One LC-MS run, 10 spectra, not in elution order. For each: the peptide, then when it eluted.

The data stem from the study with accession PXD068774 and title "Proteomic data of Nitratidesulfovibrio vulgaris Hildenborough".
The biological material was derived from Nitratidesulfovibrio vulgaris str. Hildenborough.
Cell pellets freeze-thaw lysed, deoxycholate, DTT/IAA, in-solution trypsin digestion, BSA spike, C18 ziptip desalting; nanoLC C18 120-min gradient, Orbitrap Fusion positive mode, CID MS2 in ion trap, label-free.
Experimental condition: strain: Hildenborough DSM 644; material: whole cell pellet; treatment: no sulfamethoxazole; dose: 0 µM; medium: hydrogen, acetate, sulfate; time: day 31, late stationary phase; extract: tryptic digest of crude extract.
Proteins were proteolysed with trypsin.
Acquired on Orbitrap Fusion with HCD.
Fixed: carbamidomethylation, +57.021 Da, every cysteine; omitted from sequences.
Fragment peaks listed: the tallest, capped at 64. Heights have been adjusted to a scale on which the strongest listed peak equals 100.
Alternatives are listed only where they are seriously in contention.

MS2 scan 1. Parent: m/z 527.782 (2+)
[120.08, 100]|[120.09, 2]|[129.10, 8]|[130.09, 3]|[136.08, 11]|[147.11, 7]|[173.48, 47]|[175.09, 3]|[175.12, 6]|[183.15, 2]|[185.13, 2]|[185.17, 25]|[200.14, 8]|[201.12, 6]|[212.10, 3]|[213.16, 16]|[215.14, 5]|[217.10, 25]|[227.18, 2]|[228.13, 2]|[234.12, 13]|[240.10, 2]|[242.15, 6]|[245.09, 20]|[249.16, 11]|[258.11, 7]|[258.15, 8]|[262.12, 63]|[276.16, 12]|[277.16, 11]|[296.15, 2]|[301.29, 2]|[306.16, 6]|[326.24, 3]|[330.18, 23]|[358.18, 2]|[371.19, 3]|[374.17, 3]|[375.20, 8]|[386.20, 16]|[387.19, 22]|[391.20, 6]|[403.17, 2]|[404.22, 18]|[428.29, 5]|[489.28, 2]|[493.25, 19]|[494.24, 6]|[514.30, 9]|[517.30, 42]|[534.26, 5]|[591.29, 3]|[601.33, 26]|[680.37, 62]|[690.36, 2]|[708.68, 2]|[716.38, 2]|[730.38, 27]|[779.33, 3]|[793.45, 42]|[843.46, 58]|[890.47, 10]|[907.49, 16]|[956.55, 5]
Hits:
1. FNIYIQEK	0.99
Peak assignments: [(120.08, "F immonium"), (129.10, "y1-H2O"), (130.09, "y1-NH3"), (136.08, "Y immonium"), (147.11, "y1"), (200.14, "internal NI-CO"), (228.13, "internal NI"), (234.12, "a2"), (240.10, "internal QE-H2O"), (242.15, "internal IQ"), (245.09, "b2-NH3"), (249.16, "internal IY-CO"), (258.11, "internal QE"), (258.15, "y2-H2O"), (262.12, "b2"), (276.16, "y2"), (277.16, "internal IY"), (358.18, "b3-NH3"), (371.19, "internal IQE"), (375.20, "b3"), (386.20, "y3-H2O"), (387.19, "y3-NH3"), (391.20, "internal NIY"), (404.22, "y3"), (517.30, "y4"), (534.26, "internal YIQE"), (680.37, "y5"), (793.45, "y6"), (890.47, "y7-NH3"), (907.49, "y7")]
Apparently also in the isolation window: VLLESPIER, 2+, precursor 528.31. Ions: y1 175.12, b2 213.16, b3 326.24, y4 514.30, y5 601.33, y6 730.38, y7 843.46, y8 956.55
Elution time: 49.0 minutes

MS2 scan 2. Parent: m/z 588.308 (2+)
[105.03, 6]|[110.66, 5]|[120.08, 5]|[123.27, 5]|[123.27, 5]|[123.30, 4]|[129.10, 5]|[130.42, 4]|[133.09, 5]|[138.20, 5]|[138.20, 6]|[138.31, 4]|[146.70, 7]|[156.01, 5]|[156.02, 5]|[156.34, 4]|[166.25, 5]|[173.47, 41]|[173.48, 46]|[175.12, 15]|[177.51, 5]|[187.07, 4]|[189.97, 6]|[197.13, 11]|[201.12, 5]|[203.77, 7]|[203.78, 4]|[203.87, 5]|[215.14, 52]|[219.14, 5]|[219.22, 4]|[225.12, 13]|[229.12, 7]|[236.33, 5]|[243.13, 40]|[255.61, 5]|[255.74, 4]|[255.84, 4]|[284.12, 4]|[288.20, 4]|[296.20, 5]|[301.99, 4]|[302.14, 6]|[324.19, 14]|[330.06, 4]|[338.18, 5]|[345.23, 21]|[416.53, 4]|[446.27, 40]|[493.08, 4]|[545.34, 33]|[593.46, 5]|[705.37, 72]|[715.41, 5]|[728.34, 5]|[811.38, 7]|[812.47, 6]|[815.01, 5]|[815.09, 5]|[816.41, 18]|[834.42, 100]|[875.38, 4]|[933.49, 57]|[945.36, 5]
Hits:
1. ELVECVTGLR	0.99
Peak assignments: [(175.12, "y1"), (201.12, "internal VT"), (215.14, "a2"), (225.12, "b2-H2O"), (229.12, "internal VE"), (243.13, "b2"), (288.20, "y2"), (324.19, "b3-H2O"), (345.23, "y3"), (446.27, "y4"), (545.34, "y5"), (705.37, "y6"), (816.41, "y7-H2O"), (834.42, "y7"), (933.49, "y8")]
Elution time: 54.5 minutes

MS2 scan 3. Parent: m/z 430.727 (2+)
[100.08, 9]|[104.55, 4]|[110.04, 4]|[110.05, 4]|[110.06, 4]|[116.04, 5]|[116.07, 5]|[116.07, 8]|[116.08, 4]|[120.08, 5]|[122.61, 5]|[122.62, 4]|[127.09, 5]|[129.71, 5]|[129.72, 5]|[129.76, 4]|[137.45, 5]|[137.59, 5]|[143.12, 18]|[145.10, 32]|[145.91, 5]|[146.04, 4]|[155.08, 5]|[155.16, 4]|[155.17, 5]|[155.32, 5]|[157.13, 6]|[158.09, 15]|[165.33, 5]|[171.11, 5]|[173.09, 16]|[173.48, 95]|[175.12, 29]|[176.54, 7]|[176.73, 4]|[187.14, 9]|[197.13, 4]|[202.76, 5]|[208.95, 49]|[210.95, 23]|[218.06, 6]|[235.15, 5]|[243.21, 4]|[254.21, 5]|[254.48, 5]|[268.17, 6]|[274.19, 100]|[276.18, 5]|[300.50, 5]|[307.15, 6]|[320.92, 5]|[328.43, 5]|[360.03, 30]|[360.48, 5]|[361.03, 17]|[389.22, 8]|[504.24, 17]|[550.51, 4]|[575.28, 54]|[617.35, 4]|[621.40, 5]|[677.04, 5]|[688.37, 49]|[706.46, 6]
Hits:
1. ATLADDVR	0.99
Peak assignments: [(145.10, "a2"), (155.08, "b2-H2O"), (158.09, "y1-NH3"), (173.09, "b2"), (175.12, "y1"), (268.17, "b3-H2O"), (274.19, "y2"), (389.22, "y3"), (504.24, "y4"), (575.28, "y5"), (688.37, "y6")]
Elution time: 20.7 minutes

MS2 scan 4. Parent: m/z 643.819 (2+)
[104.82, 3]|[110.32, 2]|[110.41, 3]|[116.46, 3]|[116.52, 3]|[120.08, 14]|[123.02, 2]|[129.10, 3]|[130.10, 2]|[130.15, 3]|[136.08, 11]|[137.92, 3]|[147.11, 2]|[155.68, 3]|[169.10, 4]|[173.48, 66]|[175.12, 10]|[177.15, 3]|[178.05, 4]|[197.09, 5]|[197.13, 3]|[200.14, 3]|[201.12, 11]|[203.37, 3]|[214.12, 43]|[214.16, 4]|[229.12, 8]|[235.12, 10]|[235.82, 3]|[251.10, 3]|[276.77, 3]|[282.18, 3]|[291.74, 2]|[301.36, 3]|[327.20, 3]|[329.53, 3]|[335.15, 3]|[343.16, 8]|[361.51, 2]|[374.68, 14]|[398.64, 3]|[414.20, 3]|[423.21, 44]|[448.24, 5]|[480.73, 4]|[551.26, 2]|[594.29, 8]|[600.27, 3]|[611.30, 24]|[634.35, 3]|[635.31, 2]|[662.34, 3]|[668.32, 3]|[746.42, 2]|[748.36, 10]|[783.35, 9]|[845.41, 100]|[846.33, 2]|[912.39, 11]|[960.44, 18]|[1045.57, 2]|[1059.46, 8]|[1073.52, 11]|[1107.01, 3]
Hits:
1. VNIDPHYICR	0.99
Peak assignments: [(136.08, "Y immonium"), (175.12, "y1"), (197.09, "b2-NH3"), (201.12, "internal ID-CO"), (214.12, "b2"), (229.12, "internal ID"), (235.12, "internal PH"), (327.20, "b3"), (335.15, "y2"), (343.16, "internal NID"), (374.68, "y5²⁺"), (423.21, "y6²⁺"), (448.24, "y3"), (480.73, "y7²⁺"), (594.29, "y9²⁺"), (611.30, "y4"), (635.31, "parent-NH3²⁺"), (748.36, "y5"), (845.41, "y6"), (960.44, "y7"), (1073.52, "y8")]
Elution time: 59.5 minutes

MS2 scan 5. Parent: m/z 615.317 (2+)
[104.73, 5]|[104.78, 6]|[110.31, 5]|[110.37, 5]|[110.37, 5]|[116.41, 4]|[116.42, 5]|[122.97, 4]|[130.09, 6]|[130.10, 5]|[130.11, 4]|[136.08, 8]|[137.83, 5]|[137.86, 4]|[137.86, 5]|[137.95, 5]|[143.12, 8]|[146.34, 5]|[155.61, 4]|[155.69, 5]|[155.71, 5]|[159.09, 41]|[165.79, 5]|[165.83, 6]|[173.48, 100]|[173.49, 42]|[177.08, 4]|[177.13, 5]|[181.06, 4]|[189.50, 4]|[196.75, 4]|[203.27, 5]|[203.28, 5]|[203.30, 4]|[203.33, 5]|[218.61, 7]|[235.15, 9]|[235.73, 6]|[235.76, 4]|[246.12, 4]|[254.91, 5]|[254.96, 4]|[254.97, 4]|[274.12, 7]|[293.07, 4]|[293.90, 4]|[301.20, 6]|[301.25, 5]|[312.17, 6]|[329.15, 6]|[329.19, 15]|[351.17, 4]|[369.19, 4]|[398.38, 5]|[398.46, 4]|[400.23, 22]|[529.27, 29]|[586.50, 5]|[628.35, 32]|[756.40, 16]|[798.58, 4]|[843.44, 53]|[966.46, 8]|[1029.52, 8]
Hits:
1. LSWSQVEAPGR	0.99
Peak assignments: [(159.09, "W immonium"), (312.17, "y3-NH3"), (329.19, "y3"), (369.19, "b3-H2O"), (400.23, "y4"), (529.27, "y5"), (628.35, "y6"), (756.40, "y7"), (843.44, "y8"), (1029.52, "y9")]
Elution time: 48.3 minutes

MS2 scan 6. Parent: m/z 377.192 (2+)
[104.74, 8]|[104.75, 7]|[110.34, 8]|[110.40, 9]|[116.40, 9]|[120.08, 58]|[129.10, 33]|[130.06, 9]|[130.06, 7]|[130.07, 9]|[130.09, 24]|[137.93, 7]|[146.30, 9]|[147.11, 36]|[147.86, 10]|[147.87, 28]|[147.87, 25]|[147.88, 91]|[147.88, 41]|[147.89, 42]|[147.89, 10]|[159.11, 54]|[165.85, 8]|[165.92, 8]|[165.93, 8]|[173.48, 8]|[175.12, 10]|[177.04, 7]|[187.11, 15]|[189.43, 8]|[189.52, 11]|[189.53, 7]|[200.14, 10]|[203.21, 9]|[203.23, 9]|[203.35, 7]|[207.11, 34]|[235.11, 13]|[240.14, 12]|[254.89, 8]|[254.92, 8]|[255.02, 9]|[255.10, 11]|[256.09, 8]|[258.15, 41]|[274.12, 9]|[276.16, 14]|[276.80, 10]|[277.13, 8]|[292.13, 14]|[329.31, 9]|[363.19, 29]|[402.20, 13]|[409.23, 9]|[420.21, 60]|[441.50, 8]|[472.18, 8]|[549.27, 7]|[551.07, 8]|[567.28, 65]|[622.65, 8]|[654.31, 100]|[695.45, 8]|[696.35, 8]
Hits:
1. VSFGSEK	0.99
Peak assignments: [(120.08, "F immonium"), (129.10, "y1-H2O"), (130.09, "y1-NH3"), (147.11, "y1"), (159.11, "a2"), (187.11, "b2"), (207.11, "internal SF-CO"), (235.11, "internal SF"), (258.15, "y2-H2O"), (274.12, "internal SFG-H2O"), (276.16, "y2"), (292.13, "internal SFG"), (363.19, "y3"), (402.20, "y4-H2O"), (420.21, "y4"), (549.27, "y5-H2O"), (567.28, "y5"), (654.31, "y6")]
Elution time: 21.2 minutes

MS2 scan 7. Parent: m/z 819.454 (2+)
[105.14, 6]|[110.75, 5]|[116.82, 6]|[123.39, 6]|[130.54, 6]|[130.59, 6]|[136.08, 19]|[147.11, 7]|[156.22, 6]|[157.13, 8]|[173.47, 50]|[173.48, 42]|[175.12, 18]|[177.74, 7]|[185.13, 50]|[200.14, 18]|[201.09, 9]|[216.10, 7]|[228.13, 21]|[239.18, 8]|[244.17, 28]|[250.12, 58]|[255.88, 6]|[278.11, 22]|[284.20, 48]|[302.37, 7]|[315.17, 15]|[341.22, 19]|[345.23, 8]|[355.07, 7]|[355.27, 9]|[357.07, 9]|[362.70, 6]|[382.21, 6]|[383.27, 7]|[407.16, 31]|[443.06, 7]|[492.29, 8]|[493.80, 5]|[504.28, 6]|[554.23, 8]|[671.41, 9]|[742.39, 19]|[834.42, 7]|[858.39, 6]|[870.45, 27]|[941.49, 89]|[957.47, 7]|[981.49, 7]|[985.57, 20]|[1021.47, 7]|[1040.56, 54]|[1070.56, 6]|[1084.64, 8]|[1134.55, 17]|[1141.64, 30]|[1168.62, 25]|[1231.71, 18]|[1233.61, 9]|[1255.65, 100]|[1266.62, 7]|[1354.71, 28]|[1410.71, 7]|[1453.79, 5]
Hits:
1. LAVVSQVAQSYFGLR	0.99
Peak assignments: [(136.08, "Y immonium"), (157.13, "a2"), (175.12, "y1"), (185.13, "b2"), (200.14, "internal QV-CO"), (216.10, "internal SQ"), (228.13, "internal QV"), (284.20, "b3"), (315.17, "internal VSQ"), (345.23, "y3"), (355.27, "a4"), (383.27, "b4"), (492.29, "y4"), (742.39, "y6"), (870.45, "y7"), (941.49, "y8"), (1040.56, "y9"), (1168.62, "y10"), (1255.65, "y11"), (1354.71, "y12"), (1453.79, "y13")]
Elution time: 108.5 minutes

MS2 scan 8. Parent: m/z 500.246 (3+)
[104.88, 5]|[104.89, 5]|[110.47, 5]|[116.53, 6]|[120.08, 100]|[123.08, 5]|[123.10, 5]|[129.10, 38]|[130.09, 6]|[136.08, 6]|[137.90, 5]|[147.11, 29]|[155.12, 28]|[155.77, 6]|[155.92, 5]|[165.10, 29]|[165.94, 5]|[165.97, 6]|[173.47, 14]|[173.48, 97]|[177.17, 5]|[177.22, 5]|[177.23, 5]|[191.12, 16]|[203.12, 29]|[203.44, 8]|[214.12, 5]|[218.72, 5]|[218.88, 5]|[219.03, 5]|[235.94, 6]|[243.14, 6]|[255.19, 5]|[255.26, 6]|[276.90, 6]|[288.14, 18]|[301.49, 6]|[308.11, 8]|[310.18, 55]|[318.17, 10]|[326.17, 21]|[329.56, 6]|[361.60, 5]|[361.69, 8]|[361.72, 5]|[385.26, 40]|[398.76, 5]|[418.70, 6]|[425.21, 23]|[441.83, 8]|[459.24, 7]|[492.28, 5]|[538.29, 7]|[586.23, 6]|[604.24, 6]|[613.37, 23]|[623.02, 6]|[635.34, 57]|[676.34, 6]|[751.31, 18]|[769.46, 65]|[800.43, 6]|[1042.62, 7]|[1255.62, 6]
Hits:
1. FCADKELPIDYK	0.99
Peak assignments: [(120.08, "F immonium"), (129.10, "y1-H2O"), (130.09, "y1-NH3"), (136.08, "Y immonium"), (147.11, "y1"), (308.11, "b2"), (310.18, "y2"), (318.17, "y5²⁺"), (326.17, "internal PID"), (425.21, "y3"), (538.29, "y4"), (635.34, "y5"), (676.34, "y11²⁺"), (751.31, "b6")]
Elution time: 72.6 minutes

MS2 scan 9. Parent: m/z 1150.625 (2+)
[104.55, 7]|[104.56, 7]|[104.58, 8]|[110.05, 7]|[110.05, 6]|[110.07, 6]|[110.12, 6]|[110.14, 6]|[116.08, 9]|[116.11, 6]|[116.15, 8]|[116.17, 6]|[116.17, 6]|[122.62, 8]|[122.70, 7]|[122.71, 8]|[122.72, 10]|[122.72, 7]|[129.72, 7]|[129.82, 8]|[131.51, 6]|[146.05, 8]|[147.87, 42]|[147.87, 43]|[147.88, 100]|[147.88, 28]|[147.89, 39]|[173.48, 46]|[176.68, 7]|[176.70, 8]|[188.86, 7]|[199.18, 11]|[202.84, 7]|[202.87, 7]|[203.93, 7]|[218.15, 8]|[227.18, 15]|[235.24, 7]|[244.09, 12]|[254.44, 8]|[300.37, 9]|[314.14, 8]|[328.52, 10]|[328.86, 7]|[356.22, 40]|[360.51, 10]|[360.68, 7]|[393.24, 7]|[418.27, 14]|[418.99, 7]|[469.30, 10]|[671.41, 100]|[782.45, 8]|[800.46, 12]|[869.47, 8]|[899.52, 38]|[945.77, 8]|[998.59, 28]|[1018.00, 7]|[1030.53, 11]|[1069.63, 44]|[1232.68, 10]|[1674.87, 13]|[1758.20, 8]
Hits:
1. IIEINEQDLYAVVEPGVVTAK	0.99
Peak assignments: [(199.18, "a2"), (218.15, "y2"), (227.18, "b2"), (356.22, "b3"), (418.27, "y4"), (469.30, "b4"), (671.41, "y7"), (782.45, "y8-H2O"), (800.46, "y8"), (899.52, "y9"), (998.59, "y10"), (1069.63, "y11")]
Elution time: 97.7 minutes

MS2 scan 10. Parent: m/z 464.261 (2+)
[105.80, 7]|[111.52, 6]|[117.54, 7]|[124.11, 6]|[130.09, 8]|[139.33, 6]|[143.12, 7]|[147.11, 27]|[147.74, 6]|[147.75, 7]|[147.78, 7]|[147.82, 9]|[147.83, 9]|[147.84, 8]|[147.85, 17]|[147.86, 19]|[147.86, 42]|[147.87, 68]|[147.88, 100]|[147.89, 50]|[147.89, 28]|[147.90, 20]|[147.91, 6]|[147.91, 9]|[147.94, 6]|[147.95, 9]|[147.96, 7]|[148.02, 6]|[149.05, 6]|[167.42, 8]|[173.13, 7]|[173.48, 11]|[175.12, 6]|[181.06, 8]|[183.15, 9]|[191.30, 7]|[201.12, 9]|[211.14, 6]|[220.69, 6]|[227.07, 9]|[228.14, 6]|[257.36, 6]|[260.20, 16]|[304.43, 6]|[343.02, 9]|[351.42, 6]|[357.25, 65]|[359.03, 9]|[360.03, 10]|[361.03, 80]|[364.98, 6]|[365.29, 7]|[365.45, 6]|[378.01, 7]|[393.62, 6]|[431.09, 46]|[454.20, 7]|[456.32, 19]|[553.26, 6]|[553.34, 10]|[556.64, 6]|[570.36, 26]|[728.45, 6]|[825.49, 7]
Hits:
1. EDLNVPLK	0.99
Peak assignments: [(130.09, "y1-NH3"), (147.11, "y1"), (227.07, "b2-H2O"), (260.20, "y2"), (357.25, "y3"), (454.20, "b4-H2O"), (456.32, "y4"), (553.26, "b5-H2O"), (553.34, "y5-NH3"), (570.36, "y5")]
Elution time: 34.3 minutes